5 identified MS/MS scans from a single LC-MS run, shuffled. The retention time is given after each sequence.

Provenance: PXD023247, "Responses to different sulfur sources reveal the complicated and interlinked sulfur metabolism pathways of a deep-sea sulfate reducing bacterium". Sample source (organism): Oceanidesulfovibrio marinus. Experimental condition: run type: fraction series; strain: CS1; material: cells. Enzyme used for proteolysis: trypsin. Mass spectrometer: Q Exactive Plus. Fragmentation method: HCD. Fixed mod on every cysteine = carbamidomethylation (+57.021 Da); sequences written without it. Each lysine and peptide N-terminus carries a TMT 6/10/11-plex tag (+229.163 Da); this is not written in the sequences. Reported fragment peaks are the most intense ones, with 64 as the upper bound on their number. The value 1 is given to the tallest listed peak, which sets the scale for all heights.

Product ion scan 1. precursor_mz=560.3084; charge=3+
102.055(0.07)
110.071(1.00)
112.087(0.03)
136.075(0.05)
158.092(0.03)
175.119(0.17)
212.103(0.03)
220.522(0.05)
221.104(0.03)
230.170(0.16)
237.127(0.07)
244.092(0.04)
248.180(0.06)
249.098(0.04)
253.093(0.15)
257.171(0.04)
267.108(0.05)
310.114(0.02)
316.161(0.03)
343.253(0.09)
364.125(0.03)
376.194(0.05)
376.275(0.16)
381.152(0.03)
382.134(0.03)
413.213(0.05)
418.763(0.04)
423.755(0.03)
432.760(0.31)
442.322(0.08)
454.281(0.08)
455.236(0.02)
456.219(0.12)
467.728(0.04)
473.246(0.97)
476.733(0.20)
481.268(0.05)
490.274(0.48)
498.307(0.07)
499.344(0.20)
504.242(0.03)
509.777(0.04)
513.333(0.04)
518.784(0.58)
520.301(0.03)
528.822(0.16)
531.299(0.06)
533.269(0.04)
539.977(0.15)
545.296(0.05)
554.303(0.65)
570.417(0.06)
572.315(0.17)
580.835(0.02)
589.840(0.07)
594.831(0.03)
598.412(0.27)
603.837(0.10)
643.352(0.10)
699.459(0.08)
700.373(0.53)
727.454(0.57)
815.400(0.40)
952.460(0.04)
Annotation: 175.119: y1 +R | 376.194: y4 +GGS | 473.246: y5 +P | 237.127: y5++ | 572.315: y6 +V | 643.352: y7 +A | 700.373: y8 +G | 815.400: y9 +D | 952.460: y10 +H | 476.733: y10++ | 343.253: b1 +L | 442.322: b2 +V | 499.344: b3 +G | 598.412: b4 +V | 727.454: b5 +E | 432.760: b6++ +H | 490.274: b7++ +D | 518.784: b8++ +G | 554.303: b9++ +A | 603.837: b10++ +V | 158.092: y1-NH3 | 455.236: y5-H2O | 456.219: y5-NH3 | 467.728: y10-H2O++ | 423.755: b6-H2O++ | 481.268: b7-H2O++ | 509.777: b8-H2O++ | 545.296: b9-H2O++ | 594.831: b10-H2O++ | 570.417: a4 | 699.459: a5 | 212.103: PGG internal | 244.092: DGA internal | 249.098: EH-H2O internal | 253.093: HD internal | 267.108: EH internal | 310.114: HDG internal | 364.125: EHD-H2O internal | 381.152: HDGA internal | 382.134: EHD internal | 102.055: imm. E | 110.071: imm. H | 112.087: imm. R-NH3 | 230.170: intact tag
Peptide call: LVGVEHDGAVPGGSR
Probability: 0.99
Recorded at 23.0 min

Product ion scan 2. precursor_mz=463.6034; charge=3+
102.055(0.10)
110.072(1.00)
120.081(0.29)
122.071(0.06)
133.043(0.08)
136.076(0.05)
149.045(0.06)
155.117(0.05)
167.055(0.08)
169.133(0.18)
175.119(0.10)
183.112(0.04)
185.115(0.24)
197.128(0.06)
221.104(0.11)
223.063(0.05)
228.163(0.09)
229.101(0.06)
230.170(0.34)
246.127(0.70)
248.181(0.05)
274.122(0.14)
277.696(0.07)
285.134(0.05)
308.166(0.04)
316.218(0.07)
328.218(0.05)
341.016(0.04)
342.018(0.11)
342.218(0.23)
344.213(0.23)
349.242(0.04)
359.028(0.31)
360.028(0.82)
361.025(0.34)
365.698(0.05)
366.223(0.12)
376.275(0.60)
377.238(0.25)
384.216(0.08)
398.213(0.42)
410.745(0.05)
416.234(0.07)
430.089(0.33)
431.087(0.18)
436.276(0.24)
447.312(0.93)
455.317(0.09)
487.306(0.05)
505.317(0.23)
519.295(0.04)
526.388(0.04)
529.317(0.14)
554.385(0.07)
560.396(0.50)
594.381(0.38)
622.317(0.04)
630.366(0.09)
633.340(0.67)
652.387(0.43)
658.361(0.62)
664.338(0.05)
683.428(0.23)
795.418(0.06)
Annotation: 376.275: y1 +K | 447.312: y2 +A | 594.381: y3 +F | 366.223: y4++ +H | 416.234: b2 +EG | 529.317: b3 +L | 658.361: b4 +E | 795.418: b5 +H | 398.213: b5++ | 630.366: a4 | 102.055: imm. E | 110.072: imm. H | 120.081: imm. F | 230.170: intact tag
Peptide call: EGLEHFAK
Probability: 0.99
Recorded at 25.5 min

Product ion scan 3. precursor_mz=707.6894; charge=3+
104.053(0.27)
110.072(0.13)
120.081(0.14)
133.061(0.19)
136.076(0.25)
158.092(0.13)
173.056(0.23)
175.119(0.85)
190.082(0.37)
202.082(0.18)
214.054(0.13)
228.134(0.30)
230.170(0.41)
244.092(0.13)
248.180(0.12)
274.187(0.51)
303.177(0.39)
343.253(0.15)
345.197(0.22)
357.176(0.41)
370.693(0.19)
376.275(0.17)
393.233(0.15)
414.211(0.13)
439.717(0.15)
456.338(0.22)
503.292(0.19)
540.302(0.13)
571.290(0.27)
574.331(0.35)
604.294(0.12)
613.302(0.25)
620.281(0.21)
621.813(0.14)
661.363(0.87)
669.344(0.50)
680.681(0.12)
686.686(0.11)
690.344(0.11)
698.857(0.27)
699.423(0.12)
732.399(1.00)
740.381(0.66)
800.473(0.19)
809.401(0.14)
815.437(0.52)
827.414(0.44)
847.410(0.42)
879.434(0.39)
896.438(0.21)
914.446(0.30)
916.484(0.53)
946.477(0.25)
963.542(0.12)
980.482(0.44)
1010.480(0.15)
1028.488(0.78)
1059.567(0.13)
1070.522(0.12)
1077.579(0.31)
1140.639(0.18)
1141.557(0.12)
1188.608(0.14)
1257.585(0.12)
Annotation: 175.119: y1 +R | 503.292: y4 +NTL | 574.331: y5 +A | 661.363: y6 +S | 732.399: y7 +A | 879.434: y8 +M(+15.99) | 980.482: y9 +T | 393.233: b1 +Y | 540.302: b2 +F | 669.344: b3 +E | 740.381: b4 +A | 827.414: b5 +S | 914.446: b6 +S | 1028.488: b7 +N | 158.092: y1-NH3 | 815.437: y8-CH4SO | 916.484: y9-CH4SO | 809.401: b5-H2O | 896.438: b6-H2O | 1010.480: b7-H2O | 202.082: SN internal | 228.134: NL internal | 104.053: imm. M | 120.081: imm. F | 136.076: imm. Y | 230.170: intact tag
Peptide call: YFEASSNLTM(+15.99)ASANTLR
Probability: 0.99
Recorded at 35.9 min

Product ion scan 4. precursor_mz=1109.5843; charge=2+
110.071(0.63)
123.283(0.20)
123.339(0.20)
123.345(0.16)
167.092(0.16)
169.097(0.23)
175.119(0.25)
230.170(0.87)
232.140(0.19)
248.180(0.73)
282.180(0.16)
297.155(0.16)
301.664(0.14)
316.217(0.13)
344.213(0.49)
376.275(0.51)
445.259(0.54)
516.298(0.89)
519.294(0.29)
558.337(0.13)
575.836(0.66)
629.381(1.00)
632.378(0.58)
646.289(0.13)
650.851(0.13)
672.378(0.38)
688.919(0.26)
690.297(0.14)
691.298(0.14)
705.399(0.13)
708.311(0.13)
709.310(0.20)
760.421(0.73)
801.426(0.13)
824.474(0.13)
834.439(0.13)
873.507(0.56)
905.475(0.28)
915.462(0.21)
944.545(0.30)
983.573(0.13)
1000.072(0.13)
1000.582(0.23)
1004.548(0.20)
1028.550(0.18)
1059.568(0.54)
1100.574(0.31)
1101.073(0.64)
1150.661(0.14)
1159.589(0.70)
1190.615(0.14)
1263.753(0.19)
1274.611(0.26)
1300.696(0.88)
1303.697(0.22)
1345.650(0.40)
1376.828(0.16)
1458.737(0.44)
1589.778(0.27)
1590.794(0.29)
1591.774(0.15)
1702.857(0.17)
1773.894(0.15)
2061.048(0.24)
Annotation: 175.119: y1 +R | 232.140: y2 +G | 558.337: y6 | 672.378: y7 +N | 801.426: y8 +E | 915.462: y9 +N | 1028.550: y10 +I | 1159.589: y11 +M | 1274.611: y12 +D | 1345.650: y13 +A | 1458.737: y14 +L | 1589.778: y15 +M | 1702.857: y16 +L | 1773.894: y17 +A | 344.213: b1 +N | 445.259: b2 +T | 516.298: b3 +A | 629.381: b4 +L | 760.421: b5 +M | 873.507: b6 +L | 944.545: b7 +A | 1059.568: b8 +D | 1190.615: b9 +M | 1303.697: b10 +I | 316.217: a1 | 1100.574: precursor-H2O++ | 1101.073: precursor-NH3++ | 230.170: intact tag | 1590.794: y15 13C
Peptide call: NTALMLADMINENGGVLGR
Probability: 0.99
Recorded at 56.2 min

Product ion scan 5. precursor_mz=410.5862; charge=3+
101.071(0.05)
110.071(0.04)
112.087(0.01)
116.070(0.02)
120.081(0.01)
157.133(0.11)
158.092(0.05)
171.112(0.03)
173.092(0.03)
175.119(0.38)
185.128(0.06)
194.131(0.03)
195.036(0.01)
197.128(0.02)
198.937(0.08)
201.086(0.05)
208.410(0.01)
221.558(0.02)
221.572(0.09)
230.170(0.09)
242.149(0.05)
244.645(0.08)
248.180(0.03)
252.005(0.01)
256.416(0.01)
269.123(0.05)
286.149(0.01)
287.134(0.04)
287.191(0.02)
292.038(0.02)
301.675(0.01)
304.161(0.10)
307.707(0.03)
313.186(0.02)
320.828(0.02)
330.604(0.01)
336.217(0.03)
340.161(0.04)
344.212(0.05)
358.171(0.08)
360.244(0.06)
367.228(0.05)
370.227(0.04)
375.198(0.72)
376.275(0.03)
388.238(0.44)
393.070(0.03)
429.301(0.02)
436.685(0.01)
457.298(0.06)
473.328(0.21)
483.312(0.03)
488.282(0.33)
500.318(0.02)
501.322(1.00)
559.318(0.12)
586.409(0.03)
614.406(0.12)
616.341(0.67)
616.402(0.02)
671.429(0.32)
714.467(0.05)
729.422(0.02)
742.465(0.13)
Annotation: 175.119: y1 +R | 304.161: y2 +E | 375.198: y3 +A | 488.282: y4 +I | 244.645: y4++ | 559.318: y5 +A | 616.341: y6 +G | 729.422: y7 +L | 287.191: b1 +G | 388.238: b2 +T | 501.322: b3 +L | 614.406: b4 +L | 671.429: b5 +G | 742.465: b6 +A | 158.092: y1-NH3 | 286.149: y2-H2O | 287.134: y2-NH3 | 358.171: y3-NH3 | 370.227: b2-H2O | 483.312: b3-H2O | 360.244: a2 | 473.328: a3 | 586.409: a4 | 714.467: a6 | 157.133: AI-CO internal | 171.112: LG internal | 173.092: AE-CO internal | 185.128: AI internal | 201.086: AE internal | 242.149: LGA internal | 313.186: GAIA internal | 112.087: imm. R-NH3 | 230.170: intact tag
Peptide call: GTLLGAIAER
Probability: 0.99
Recorded at 38.5 min